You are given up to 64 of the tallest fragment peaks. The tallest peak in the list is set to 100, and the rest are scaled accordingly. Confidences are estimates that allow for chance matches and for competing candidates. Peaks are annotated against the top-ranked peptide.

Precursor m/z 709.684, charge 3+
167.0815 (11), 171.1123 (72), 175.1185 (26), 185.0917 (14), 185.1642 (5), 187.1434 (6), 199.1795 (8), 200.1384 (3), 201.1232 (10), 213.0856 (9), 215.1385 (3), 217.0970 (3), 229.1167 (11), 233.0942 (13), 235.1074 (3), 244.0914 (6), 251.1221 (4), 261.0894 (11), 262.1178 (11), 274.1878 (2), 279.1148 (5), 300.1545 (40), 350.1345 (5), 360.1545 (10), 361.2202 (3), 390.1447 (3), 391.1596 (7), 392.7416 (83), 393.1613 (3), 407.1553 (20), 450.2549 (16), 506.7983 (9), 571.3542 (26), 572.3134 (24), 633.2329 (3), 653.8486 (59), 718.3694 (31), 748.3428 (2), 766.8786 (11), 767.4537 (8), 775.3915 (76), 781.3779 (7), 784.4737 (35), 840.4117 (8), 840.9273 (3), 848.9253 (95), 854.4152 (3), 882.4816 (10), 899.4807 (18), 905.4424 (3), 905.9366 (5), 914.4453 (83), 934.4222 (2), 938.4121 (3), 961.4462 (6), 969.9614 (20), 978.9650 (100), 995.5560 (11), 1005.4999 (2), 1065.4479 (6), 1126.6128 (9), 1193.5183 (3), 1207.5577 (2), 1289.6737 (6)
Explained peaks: 175.1185 y1 +R, 274.1878 y2 +V, 361.2202 y3 +S, 571.3542 y5 +PI, 784.4737 y7 +GR, 392.7416 y7^2, 450.2549 y8^2 +D, 506.7983 y9^2 +L, 572.3134 y10^2 +M, 653.8486 y11^2 +Y, 718.3694 y12^2 +E, 775.3915 y13^2 +N, 848.9253 y14^2 +F, 914.4453 y15^2 +M, 978.9650 y16^2 +E, 171.1123 b2 +AV, 300.1545 b3 +E, 767.4537 y7-NH3, 882.4816 y8-NH3, 995.5560 y9-NH3, 1289.6737 y11-NH3, 766.8786 y13-NH3^2, 840.4117 y14-NH3^2, 905.4424 y15-H2O^2, 905.9366 y15-NH3^2, 969.9614 y16-H2O^2, 201.1232 int IS, 229.1167 int VE, 233.0942 int EM-CO, 244.0914 int NE, 251.1221 int MF-CO, 261.0894 int EM, 262.1178 int FN, 279.1148 int MF, 391.1596 int FNE, 393.1613 int MFN, 407.1553 int NEY
Candidate sequences:
1. AVEMFNEYMLDGRPISVR	0.99
Theoretical neutral mass: 2126.0289 Da; Backbone bonds with an ion: 14 of 17; Protein: RNA recognition motif-containing protein (TGGT1_262620, A0A125YHM1); Location: 271-288; Neutral mass: 2126.030 Da

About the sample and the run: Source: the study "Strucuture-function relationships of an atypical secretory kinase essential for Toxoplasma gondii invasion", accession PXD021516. The sample was prepared from Toxoplasma gondii GT1. Digestion was done with trypsin. The peptides were measured on Q Exactive Plus.